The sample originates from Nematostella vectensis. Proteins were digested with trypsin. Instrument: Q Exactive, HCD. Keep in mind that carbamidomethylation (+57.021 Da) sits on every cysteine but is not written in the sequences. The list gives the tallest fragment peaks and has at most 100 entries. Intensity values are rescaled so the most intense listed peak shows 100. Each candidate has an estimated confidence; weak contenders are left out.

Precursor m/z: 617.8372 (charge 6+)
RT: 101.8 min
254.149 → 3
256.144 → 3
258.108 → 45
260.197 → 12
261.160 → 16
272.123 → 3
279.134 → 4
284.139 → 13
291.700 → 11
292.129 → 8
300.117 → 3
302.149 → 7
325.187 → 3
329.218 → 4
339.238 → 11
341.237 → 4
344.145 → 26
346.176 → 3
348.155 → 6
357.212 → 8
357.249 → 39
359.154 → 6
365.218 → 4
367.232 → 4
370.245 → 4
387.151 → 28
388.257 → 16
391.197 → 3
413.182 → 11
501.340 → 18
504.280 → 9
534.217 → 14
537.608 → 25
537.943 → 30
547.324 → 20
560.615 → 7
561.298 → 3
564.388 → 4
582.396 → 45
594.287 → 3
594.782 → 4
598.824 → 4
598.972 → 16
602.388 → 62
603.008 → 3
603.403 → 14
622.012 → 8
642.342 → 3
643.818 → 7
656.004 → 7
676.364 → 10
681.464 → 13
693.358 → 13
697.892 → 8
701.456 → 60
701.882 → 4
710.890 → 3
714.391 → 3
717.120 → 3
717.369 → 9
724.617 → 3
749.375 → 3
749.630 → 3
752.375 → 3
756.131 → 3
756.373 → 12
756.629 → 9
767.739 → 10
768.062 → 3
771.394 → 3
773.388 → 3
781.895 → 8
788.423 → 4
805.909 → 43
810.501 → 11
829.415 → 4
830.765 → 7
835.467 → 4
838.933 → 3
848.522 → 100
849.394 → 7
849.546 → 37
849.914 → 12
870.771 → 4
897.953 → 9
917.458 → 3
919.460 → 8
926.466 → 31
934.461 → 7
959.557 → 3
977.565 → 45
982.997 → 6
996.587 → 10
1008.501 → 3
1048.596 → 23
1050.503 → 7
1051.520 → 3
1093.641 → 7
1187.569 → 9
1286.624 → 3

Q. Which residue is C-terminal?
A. Lysine, written K.

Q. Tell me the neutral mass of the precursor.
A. The calculation (m/z − 1.00728) × 6 returns 3700.980 Da.

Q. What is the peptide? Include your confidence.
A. DLDLKKPIYQSTCLYGHFKPGFPWEVPKPLK, 90%

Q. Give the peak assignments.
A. 260.197: y2; 357.249: y3; 582.396: y5; 291.700: y5 2+; 681.464: y6; 341.237: y6 2+; 810.501: y7; 996.587: y8; 1093.641: y9; 547.324: y9 2+; 365.218: y9 3+; 697.892: y12 2+; 835.467: y14 2+; 603.008: y15 3+; 622.012: y16 3+; 676.364: y17 3+; 344.145: b3; 357.212: b6 2+; 701.882: b12 2+; 781.895: b13 2+; 339.238: y3-H2O; 693.358: b12-NH3 2+; 773.388: b13-NH3 2+; 1008.501: b17-NH3 2+; 302.149: internal PGF; 413.182: internal PWE

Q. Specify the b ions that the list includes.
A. b3, b6, b12 and b13.

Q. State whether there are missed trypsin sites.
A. No cut occurred after K5, so the count is 1.